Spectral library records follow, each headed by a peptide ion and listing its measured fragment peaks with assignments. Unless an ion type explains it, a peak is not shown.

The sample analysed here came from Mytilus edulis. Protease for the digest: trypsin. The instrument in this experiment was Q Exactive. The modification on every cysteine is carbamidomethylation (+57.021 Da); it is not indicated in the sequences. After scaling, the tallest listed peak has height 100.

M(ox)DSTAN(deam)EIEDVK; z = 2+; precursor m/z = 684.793
102.055  6.8 <immonium E>
129.102  42.5 <y1-H2O>
130.086  18.2 <y1-NH3>
147.112  44.4 <y1>
199.071  52.2 <b2-CH4SO>
235.073  7.2 <a2>
243.133  7.9 <int. EI>
245.057  8.7 <b2-H2O>
246.180  48.3 <y2>
263.069  100.0 <b2>
286.103  17.0 <b3-CH4SO>
316.113  8.1 <int. AN(deam)E>
332.089  12.2 <b3-H2O>
350.100  19.3 <b3>
358.159  28.7 <int. N(deam)EI>
361.207  26.5 <y3>
433.135  15.3 <b4-H2O>
472.239  8.0 <y4-H2O>
487.202  12.1 <int. N(deam)EIE>
490.249  31.6 <y4>
603.332  29.6 <y5>
732.375  29.4 <y6>
847.400  76.1 <y7>
918.437  54.8 <y8>
1019.482  34.1 <y9>
1088.501  6.9 <y10-H2O>
1106.516  23.6 <y10>
1221.553  12.8 <y11>
Probability correct: 99%

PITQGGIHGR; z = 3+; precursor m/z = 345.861
74.061  26.0 <immonium T>
84.045  15.7 <immonium Q-NH3>
86.097  100.0 <immonium L/I>
101.071  9.8 <immonium Q>
110.071  42.8 <immonium H>
112.087  4.0 <immonium R-NH3>
158.093  6.4 <y1-NH3>
175.119  31.4 <y1>
183.149  55.4 <a2>
185.103  25.2 <y3++>
186.087  3.5 <int. QG>
211.144  8.3 <b2>
212.103  3.9 <int. TQ-H2O>
215.113  5.3 <y2-NH3>
230.113  15.3 <int. TQ>
232.140  32.2 <y2>
243.108  3.1 <int. QGG>
298.665  4.8 <y6++>
352.173  6.1 <y3-NH3>
354.183  25.3 <y7-NH3++>
362.695  3.4 <y7++>
365.192  3.3 <int. GGIH>
369.199  38.1 <y3>
413.217  5.3 <y8++>
482.284  5.5 <y4>
539.304  11.7 <y5>
596.326  78.5 <y6>
707.357  12.4 <y7-NH3>
724.385  15.9 <y7>
825.430  9.2 <y8>
Probability correct: 99%

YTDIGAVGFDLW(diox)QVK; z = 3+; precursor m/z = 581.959
120.080  100.0 <immonium F>
129.102  14.9 <y1-H2O>
130.085  9.8 <y1-NH3>
136.075  46.9 <immonium Y>
147.112  16.5 <y1>
171.112  4.2 <int. IG>
177.102  32.8 <int. GF-CO>
201.122  26.7 <int. DI-CO>
205.096  12.3 <int. GF>
228.133  7.2 <int. QV>
229.116  14.1 <int. DI>
235.107  6.1 <int. FD-CO>
237.123  18.4 <a2>
242.148  12.2 <int. IGA>
246.180  11.5 <y2>
247.106  7.5 <b2-H2O>
263.101  11.1 <int. FD>
265.116  10.0 <b2>
286.138  12.1 <int. DIG>
320.122  13.7 <int. GFD>
332.160  11.2 <int. LW(diox)>
347.132  19.8 <int. W(diox)Q>
356.227  6.7 <y3-H2O>
357.173  6.8 <int. DIGA>
357.211  11.2 <y3-NH3>
362.131  11.2 <b3-H2O>
374.238  11.2 <y3>
380.143  15.4 <b3>
447.186  12.2 <int. DLW(diox)>
460.216  8.8 <int. LW(diox)Q>
550.249  7.3 <b5>
575.286  22.3 <y4-NH3>
592.307  27.4 <y4>
603.271  10.5 <b6-H2O>
621.286  14.3 <b6>
705.393  37.0 <y5>
820.416  61.1 <y6>
967.485  16.1 <y7>
1024.509  39.5 <y8>
Probability correct: 90%

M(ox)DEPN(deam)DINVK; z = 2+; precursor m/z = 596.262
84.045  28.6 <immonium E-H2O>
84.081  37.5 <immonium K-NH3>
86.097  55.9 <immonium L/I>
87.055  5.5 <immonium N>
102.055  26.3 <immonium E>
129.102  40.7 <y1-H2O>
130.086  23.3 <y1-NH3>
147.113  30.7 <y1>
199.071  42.1 <b2-CH4SO>
245.057  7.7 <b2-H2O>
246.180  14.9 <y2>
263.069  78.0 <b2>
328.113  56.8 <b3-CH4SO>
343.198  5.0 <y3-NH3>
360.225  27.1 <y3>
392.112  53.3 <b3>
400.711  14.5 <y7++>
473.306  19.3 <y4>
555.243  18.2 <int. PN(deam)DIN>
588.339  8.8 <y5>
654.307  17.0 <int. PN(deam)DINV>
703.360  16.0 <y6>
783.391  4.9 <y7-NH3>
800.415  100.0 <y7>
911.434  14.6 <y8-H2O>
929.442  6.1 <y8>
Probability correct: 98%